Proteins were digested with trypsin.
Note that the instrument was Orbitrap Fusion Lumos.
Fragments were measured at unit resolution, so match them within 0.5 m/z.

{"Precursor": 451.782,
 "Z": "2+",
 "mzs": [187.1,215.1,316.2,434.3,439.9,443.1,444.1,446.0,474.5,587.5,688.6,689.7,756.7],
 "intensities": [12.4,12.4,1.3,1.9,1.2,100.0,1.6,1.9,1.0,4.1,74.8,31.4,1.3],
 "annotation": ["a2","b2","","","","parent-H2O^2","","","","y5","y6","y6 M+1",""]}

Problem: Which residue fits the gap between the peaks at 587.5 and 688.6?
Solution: Difference 101.1, in line with threonine (T) (residue mass 101.0).

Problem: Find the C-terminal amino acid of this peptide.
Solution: Lysine, symbol K.

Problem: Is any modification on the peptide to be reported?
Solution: No.

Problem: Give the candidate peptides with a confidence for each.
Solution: TLTLDLVK 0.99

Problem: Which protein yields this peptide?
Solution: Plant synaptotagmin (NTMC2T1_2, D8RDN0), residues 359 to 366 (not unique: other genes encoding it, 1).